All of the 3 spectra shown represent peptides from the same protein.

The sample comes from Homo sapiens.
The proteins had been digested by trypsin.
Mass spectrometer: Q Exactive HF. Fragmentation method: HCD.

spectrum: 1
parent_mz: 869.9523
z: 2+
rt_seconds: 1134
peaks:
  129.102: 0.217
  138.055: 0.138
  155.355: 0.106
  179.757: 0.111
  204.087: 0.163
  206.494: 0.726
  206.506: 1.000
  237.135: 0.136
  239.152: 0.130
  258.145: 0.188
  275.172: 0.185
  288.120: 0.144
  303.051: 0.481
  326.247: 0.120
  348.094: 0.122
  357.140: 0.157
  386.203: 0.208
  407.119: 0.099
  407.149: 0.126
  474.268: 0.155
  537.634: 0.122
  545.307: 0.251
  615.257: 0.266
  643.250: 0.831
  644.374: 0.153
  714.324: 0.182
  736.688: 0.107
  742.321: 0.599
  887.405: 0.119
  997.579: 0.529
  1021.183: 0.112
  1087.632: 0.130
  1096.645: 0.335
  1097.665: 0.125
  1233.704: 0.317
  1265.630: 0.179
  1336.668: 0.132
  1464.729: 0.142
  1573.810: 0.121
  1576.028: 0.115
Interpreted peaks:
y_2 +QK	275.172
y_4 +AQ	474.268
y_5 +A	545.307
y_6 +V	644.374
y_9 +KPQ	997.579
y_10 +V	1096.645
y_11 +H	1233.704
b_3 +DAT	288.120
b_6 +SMH	643.250
b_7 +V	742.321
b_12	1265.630
b_13 +A	1336.668
b_14 +Q	1464.729
y_1-H2O	129.102
y_2-NH3	258.145
y_3-NH3	386.203
b_4-H2O	357.140
a_6	615.257
a_7	714.324
int. HV	237.135
Best candidate: DATSMHVKPQVAAQQK (secure)

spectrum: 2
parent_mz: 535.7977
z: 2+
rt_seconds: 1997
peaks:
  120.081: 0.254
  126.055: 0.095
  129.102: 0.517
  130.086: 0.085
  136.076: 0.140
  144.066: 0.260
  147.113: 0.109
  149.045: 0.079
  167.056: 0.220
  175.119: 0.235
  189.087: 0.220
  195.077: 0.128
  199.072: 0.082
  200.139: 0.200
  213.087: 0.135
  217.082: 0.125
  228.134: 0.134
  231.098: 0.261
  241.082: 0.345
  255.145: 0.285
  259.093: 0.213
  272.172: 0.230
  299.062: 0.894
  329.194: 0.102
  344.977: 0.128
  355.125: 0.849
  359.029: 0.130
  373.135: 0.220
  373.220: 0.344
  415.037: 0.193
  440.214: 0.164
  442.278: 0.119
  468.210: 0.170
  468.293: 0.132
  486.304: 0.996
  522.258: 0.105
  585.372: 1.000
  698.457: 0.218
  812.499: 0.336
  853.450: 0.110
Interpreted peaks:
y_1 +R	175.119
y_2 +P	272.172
y_3 +T	373.220
y_4 +I	486.304
y_5 +V	585.372
y_6 +L	698.457
y_7 +N	812.499
b_2 +EE	259.093
b_3 +N	373.135
y_2-NH3	255.145
y_4-H2O	468.293
b_2-H2O	241.082
b_3-H2O	355.125
b_4-H2O	468.210
a_2	231.098
int. NL-CO	200.139
int. NL	228.134
Best candidate: EENLVITPR (secure)

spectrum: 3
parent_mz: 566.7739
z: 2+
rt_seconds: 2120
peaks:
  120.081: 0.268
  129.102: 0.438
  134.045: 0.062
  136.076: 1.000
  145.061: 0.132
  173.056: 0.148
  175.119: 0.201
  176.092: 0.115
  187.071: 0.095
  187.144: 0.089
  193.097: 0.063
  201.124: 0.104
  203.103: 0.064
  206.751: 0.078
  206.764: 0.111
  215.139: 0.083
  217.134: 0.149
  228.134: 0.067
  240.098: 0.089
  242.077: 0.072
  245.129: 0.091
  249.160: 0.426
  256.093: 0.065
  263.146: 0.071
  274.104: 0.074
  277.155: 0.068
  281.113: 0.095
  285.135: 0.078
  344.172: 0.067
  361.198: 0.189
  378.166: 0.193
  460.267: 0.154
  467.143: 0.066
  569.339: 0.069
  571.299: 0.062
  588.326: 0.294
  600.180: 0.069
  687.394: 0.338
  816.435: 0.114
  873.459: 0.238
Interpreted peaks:
y_1 +R	175.119
y_2 +W	361.198
y_3 +V	460.267
y_4 +Q	588.326
y_5 +V	687.394
y_6 +E	816.435
y_7 +G	873.459
b_2 +DG	173.056
y_2-NH3	344.172
y_4-NH3	571.299
b_3-H2O	242.077
a_2	145.061
int. SGE-H2O	256.093
int. SGE	274.104
Best candidate: DGSGEVQVWR (secure)

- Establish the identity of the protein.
  Villin-1 (VIL1, P09327).

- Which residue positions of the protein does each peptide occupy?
  DATSMHVKPQVAAQQK (376-391), DGSGEVQVWR (395-404), EENLVITPR (612-620).

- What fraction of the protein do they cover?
  The peptides cover 35 of the 827 residues, i.e. 4%.